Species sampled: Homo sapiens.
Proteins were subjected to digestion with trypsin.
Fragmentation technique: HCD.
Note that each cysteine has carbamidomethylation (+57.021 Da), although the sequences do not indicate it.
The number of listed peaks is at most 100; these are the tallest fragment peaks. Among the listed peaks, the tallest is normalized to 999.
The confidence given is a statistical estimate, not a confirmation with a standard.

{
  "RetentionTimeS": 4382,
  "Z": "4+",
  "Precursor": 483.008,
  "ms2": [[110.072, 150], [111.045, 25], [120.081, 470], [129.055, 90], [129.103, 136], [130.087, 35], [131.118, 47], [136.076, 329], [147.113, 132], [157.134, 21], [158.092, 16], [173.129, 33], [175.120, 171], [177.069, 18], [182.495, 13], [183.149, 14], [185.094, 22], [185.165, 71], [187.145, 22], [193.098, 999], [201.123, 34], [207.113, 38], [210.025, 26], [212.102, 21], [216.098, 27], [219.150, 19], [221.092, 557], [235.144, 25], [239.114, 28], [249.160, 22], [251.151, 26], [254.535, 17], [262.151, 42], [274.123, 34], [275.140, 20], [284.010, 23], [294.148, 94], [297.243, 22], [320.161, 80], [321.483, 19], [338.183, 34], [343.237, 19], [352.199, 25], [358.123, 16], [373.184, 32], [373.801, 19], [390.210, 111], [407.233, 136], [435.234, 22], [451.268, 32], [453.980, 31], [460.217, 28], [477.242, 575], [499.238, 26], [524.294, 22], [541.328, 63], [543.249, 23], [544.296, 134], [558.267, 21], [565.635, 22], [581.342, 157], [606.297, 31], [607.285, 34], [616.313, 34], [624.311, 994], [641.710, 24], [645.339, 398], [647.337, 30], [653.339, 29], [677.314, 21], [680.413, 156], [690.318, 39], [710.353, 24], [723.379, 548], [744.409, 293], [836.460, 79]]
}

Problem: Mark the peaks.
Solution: 175.120 y1+ +R, 262.151 y2+ +S, 390.210 y3+ +Q, 477.242 y4+ +S, 624.311 y5+ +F, 723.379 y6+ +V, 836.460 y7+ +L, 158.092 y1-NH3+, 373.184 y3-NH3+, 460.217 y4-NH3+, 606.297 y5-H2O+, 607.285 y5-NH3+, 524.294 b4-NH3+, 653.339 b5-NH3+, 710.353 b6-NH3+, 216.098 int. SQ, 110.072 imm. H, 120.081 imm. F

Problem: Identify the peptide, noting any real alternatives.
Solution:
1) RLRDEGHQTLVFSQSR, 0.99

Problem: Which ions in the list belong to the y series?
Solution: y1, y2, y3, y4, y5, y6 and y7.

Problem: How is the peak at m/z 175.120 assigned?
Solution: Identity of m/z 175.120: y1+ - the last residue (R), charge 1+.

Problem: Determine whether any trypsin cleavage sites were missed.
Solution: The number of missed sites is 2: after R1 and R3.

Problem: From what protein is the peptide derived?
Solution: DNA excision repair protein ERCC-6-like (ERCC6L, Q2NKX8), residues 471 to 486.